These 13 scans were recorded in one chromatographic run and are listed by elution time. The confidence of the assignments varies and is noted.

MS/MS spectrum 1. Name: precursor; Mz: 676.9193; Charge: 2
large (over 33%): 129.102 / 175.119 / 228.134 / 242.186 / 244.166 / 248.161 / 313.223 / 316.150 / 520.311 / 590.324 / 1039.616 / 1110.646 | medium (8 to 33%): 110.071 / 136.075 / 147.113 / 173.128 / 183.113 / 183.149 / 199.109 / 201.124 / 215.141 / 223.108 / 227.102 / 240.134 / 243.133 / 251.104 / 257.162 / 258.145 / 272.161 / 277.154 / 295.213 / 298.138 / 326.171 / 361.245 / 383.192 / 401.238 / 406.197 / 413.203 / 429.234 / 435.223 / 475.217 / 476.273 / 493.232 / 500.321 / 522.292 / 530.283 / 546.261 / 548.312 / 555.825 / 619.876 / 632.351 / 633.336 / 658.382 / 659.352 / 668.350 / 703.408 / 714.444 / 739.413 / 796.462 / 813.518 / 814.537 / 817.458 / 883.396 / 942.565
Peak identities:
147.113	y1+
244.166	y2+
500.321	y4+
714.444	y6+
813.518	y7+
942.565	y8+
1039.616	y9+
520.311	y9++
1110.646	y10+
555.825	y10++
619.876	y11++
242.186	b2+
313.223	b3+
129.102	y1-H2O+
295.213	b3-H2O+
522.292	b5-NH3+
298.138	internal APE
326.171	internal PEV
Call: IKAPEVTIQKPK selected as M+1 - very high

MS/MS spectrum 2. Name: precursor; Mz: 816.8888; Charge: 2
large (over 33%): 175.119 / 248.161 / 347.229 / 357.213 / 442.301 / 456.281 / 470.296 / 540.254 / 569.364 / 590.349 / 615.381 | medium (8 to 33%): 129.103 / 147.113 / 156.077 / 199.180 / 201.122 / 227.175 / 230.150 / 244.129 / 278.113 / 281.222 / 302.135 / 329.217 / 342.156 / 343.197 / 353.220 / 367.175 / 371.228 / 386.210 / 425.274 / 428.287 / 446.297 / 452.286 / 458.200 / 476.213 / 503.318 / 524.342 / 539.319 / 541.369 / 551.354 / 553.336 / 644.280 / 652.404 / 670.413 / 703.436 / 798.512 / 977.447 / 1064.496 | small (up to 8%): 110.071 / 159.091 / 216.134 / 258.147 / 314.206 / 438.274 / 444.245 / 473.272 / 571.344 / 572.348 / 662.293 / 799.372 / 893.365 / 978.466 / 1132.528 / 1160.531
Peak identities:
147.113	y1+
473.272	y4+
572.348	y5+
893.365	b8+
1160.531	b11+
129.103	y1-H2O+
258.147	y2-NH3+
1132.528	a11+
Call: VLQDDQGDPAVPTQK with a sodium ion in place of a proton (+21.982 Da) (unlocalised) - very low

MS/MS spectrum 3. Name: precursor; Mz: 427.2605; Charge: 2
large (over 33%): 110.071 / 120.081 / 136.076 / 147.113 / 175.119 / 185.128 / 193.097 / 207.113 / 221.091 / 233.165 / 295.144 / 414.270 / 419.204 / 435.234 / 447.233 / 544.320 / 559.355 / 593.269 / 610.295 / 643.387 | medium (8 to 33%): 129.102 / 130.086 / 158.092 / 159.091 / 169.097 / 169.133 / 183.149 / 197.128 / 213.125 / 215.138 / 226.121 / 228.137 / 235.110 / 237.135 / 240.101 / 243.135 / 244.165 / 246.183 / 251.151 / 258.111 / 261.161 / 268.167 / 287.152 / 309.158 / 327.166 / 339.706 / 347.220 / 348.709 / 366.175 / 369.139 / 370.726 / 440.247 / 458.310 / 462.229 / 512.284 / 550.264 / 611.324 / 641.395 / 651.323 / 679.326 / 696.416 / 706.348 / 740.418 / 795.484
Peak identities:
147.113	y1+
246.183	y2+
414.270	y4+
641.395	y6+
213.125	b2+
327.166	b3+
440.247	b4+
129.102	y1-H2O+
130.086	y1-NH3+
309.158	b3-H2O+
185.128	a2+
Call: (+26.02)-VSNIPAVK - very low / (+26.02)-VSNLPAVK - very low
These differ only by I and L, which have the same mass.

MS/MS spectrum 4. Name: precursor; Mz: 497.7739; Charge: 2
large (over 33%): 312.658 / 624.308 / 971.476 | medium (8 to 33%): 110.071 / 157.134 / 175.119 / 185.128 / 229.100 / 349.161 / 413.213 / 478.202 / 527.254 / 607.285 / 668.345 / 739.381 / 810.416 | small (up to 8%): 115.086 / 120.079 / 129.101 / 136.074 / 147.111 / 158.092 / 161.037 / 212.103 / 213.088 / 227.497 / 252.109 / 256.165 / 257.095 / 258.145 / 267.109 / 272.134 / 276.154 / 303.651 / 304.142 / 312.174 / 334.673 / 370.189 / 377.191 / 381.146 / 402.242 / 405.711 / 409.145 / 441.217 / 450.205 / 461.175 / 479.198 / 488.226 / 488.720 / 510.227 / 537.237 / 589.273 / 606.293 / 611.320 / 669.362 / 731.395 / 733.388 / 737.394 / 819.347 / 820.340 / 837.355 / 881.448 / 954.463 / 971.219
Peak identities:
175.119	y1+
312.174	y2+
441.217	y3+
611.320	y5+
668.345	y6+
334.673	y6++
739.381	y7+
370.189	y7++
810.416	y8+
405.711	y8++
881.448	y9+
185.128	b2+
256.165	b3+
158.092	y1-NH3+
157.134	a2+
110.071	imm(H)
Call: LAAAGGLEHR - very high

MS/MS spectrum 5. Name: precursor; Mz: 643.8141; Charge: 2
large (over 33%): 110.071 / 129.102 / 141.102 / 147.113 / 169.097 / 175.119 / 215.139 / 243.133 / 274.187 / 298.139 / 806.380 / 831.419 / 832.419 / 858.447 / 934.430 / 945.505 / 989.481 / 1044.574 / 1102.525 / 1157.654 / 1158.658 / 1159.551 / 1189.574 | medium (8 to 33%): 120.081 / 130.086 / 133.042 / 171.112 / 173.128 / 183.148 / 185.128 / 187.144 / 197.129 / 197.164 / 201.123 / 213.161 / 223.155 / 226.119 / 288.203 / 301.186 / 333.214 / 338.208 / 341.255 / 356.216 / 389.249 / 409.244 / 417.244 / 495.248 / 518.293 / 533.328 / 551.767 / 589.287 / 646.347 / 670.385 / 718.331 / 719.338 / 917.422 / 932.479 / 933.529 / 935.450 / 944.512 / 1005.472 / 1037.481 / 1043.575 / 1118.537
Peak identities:
147.113	y1+
333.214	y3+
533.328	y5+
670.385	y6+
858.447	y8+
989.481	y9+
495.248	y9++
1118.537	y10+
1189.574	y11+
169.097	b2+
298.139	b3+
129.102	y1-H2O+
130.086	y1-NH3+
141.102	a2+
110.071	imm(H)
Call: PAEMGMHTVSVK - very high

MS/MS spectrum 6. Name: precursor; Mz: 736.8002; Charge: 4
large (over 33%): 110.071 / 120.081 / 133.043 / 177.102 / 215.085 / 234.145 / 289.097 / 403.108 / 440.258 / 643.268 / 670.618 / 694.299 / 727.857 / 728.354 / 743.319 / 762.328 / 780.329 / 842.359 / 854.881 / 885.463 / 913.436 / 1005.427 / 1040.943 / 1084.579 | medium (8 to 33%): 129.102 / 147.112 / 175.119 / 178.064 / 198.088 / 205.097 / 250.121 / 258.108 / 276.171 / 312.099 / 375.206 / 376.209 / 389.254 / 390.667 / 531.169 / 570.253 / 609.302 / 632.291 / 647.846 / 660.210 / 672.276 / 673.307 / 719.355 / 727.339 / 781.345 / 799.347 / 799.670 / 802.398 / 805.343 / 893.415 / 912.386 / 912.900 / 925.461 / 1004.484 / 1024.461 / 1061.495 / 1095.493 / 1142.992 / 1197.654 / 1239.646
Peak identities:
175.119	y1+
643.268	y5+
780.329	y6+
390.667	y6++
893.415	y7+
632.291	y10++
854.881	y13++
570.253	y13+++
912.386	y14++
1005.427	y16++
670.618	y16+++
1040.943	y17++
694.299	y17+++
743.319	y18+++
1142.992	y19++
762.328	y19+++
805.343	y20+++
403.108	b3+
531.169	b4+
660.210	b5+
215.085	a2+
177.102	internal GF-CO
205.097	internal GF
258.108	internal QE
289.097	internal C(+57.02)Q
110.071	imm(H)
120.081	imm(F)
133.043	imm(C(cam))
Call: C(+39.99)VC(+57.02)QEGFAGEDC(+57.02)REPLC(+57.02)LHNC(+57.02)HGR - moderate

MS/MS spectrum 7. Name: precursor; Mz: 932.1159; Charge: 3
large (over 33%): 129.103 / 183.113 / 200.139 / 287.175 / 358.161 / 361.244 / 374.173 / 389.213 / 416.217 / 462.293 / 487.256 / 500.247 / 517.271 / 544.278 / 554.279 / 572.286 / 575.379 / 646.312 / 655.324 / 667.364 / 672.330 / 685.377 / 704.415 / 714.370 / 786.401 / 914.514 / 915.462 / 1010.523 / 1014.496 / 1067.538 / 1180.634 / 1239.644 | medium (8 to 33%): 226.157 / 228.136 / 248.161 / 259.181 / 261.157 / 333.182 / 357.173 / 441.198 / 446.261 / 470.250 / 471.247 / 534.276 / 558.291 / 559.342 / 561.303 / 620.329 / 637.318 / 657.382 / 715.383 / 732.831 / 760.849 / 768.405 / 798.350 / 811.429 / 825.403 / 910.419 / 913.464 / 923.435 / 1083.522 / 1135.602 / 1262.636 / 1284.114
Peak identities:
470.250	y3+
714.370	y5+
913.464	y7+
1010.523	y8+
1067.538	y9+
534.276	y9++
1180.634	y10+
1083.522	y18++
228.136	b2+
357.173	b3+
129.103	y1-H2O+
825.403	y6-NH3+
732.831	b13-H2O++
798.350	b14-H2O++
200.139	a2+
Call: QVEATVHKGDEC(+57.02)QMLGPAQPFHWK selected as M+1 - high

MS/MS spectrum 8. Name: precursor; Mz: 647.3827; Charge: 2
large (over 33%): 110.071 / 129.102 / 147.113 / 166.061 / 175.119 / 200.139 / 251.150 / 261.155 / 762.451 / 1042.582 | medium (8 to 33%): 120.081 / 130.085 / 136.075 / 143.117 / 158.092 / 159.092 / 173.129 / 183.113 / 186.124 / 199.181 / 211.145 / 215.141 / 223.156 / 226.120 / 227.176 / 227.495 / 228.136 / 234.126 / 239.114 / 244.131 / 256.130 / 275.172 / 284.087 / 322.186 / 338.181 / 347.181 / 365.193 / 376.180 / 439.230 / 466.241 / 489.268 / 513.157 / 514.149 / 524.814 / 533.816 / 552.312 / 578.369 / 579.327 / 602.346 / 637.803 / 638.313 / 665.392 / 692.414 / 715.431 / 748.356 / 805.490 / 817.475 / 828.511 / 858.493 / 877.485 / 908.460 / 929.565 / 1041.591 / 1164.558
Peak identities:
147.113	y1+
261.155	y2+
376.180	y3+
489.268	y4+
602.346	y5+
715.431	y6+
828.511	y7+
929.565	y8+
533.816	y9++
228.136	b2+
365.193	b3+
466.241	b4+
579.327	b5+
692.414	b6+
805.490	b7+
129.102	y1-H2O+
130.085	y1-NH3+
244.131	y2-NH3+
524.814	y9-H2O++
347.181	b3-H2O+
200.139	a2+
110.071	imm(H)
Call: NLHTLILIN(+0.98)NK - high

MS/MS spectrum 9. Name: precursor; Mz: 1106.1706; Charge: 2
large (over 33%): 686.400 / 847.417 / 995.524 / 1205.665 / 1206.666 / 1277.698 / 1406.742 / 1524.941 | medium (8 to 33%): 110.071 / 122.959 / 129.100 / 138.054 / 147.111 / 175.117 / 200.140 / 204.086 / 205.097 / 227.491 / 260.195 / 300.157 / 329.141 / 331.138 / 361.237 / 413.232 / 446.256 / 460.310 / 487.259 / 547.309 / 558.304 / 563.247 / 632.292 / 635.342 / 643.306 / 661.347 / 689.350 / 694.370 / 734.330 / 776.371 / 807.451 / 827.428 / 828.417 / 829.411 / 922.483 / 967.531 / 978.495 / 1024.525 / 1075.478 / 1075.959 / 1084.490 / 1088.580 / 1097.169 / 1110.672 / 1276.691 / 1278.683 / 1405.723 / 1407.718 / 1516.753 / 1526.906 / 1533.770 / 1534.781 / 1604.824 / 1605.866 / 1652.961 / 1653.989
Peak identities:
147.111	y1+
260.195	y2+
361.237	y3+
460.310	y4+
1524.941	y15+
487.259	b5+
558.304	b6+
686.400	b7+
1110.672	b11+
129.100	y1-H2O+
1097.169	parent-NH3++
Call: KVAGMAKPTLIISLNGGVVTIK selected as M+1 - high

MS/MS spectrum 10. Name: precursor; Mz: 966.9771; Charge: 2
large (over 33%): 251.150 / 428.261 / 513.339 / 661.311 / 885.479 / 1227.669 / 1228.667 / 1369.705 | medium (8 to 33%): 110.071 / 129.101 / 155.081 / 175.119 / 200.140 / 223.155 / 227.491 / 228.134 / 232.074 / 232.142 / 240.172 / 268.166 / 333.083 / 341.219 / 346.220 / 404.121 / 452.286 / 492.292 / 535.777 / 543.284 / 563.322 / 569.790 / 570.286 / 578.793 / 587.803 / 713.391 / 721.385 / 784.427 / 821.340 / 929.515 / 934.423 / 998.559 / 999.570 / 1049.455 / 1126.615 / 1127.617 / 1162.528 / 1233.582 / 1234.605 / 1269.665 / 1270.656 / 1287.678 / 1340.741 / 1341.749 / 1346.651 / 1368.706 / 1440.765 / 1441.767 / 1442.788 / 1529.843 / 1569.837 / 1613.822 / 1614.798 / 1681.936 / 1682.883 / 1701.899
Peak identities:
175.119	y1+
232.142	y2+
428.261	y4+
543.284	y5+
713.391	y7+
784.427	y8+
885.479	y9+
998.559	y10+
1126.615	y11+
1227.669	y12+
1340.741	y13+
232.074	b2+
404.121	b4+
1682.883	y17-H2O+
333.083	internal C(+57.02)GD
999.570	y10+ 13C
1127.617	y11+ 13C
1228.667	y12+ 13C
1341.749	y13+ 13C
Call: AC(+57.02)GDSTLTQITAGLDPVGR selected as M+1 - high

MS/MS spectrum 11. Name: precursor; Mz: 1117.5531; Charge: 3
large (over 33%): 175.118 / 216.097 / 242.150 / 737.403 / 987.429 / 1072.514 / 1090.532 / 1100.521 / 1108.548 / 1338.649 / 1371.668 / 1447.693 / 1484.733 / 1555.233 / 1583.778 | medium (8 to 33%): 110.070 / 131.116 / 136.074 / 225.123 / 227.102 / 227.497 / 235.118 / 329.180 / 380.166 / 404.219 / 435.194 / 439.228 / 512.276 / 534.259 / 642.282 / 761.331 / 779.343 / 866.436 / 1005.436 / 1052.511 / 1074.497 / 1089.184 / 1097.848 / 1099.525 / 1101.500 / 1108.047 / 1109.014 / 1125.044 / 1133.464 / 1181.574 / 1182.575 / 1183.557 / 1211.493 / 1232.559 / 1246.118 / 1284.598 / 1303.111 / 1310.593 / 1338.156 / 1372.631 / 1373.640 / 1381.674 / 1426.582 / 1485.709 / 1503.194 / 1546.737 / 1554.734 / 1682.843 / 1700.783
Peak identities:
175.118	y1+
404.219	y3+
737.403	y6+
866.436	y7+
1052.511	y8+
1183.557	y9+
1284.598	y10+
1484.733	y12+
1583.778	y13+
1682.843	y14+
1125.044	y19++
1181.574	y20++
1338.156	y23++
1381.674	y24++
1554.734	y27++
242.150	b2+
329.180	b3+
225.123	b2-NH3+
439.228	b4-H2O+
1182.575	b11-H2O+
110.070	imm(H)
1338.649	y23++ 13C
1555.233	y27++ 13C
Call: LQSQMSGQQLVDQSHVVLSTMWEPHVTQR selected as M+1 - low / LQSQMSGQQ(+0.98)LVDQSHVVLSTMWEPHVTQR - very low
The 1 Da shift has two readings: isotope or deamidation.

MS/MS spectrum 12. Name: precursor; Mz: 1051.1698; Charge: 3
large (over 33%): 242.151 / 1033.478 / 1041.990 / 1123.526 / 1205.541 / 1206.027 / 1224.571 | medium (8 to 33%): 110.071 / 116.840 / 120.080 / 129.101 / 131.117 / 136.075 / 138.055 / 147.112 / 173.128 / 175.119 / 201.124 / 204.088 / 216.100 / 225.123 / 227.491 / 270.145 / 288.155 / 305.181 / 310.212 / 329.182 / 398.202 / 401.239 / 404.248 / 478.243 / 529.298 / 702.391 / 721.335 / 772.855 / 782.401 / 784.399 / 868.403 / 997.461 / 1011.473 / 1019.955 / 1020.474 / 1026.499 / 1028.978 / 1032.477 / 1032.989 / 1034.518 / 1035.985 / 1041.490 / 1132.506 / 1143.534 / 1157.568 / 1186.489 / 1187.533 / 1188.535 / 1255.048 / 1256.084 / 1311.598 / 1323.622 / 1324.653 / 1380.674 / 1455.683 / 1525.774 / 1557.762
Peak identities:
147.112	y1+
305.181	y3+
404.248	y4+
782.401	y7+
1123.526	y10+
1224.571	y11+
1323.622	y12+
1557.762	y14+
1205.541	y21++
1255.048	y22++
1311.598	y23++
242.151	b2+
329.182	b3+
529.298	b5+
129.101	y1-H2O+
201.124	y2-NH3+
288.155	y3-NH3+
225.123	b2-NH3+
398.202	b4-H2O+
401.239	internal SSLL
110.071	imm(H)
120.080	imm(F)
136.075	imm(Y)
Call: IQSSLLVFC(+57.02)LDDDSPHVTPEDYSQVSAK selected as M+1 - high

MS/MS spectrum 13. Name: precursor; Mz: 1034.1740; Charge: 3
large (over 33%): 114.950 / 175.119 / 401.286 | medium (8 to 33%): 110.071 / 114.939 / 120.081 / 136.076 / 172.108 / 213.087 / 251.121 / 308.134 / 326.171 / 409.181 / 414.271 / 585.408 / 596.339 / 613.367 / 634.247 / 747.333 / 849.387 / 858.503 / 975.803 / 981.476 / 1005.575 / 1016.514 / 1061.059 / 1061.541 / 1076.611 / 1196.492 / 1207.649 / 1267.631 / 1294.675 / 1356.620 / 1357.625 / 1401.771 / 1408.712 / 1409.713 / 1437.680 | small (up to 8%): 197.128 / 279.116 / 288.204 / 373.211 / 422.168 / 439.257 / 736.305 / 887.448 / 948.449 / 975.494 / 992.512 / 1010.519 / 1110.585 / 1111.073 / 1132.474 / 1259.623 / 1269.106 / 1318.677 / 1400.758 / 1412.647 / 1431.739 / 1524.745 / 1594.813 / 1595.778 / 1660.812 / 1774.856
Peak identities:
175.119	y1+
288.204	y2+
401.286	y3+
585.408	y5+
858.503	y8+
1005.575	y9+
1076.611	y10+
981.476	y27+++
110.071	imm(H)
120.081	imm(F)
Call: ASPGHTPGC(+57.02)VTFVLNDHSM(+15.99)AFTGDALLIR - high

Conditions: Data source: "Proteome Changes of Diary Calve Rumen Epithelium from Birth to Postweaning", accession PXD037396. Species sampled: Bos taurus. Recorded for this sample: strain: Holstein; material: rumen epithelium. Digestion was done with trypsin. Spectra were recorded on Q Exactive HF using HCD fragmentation.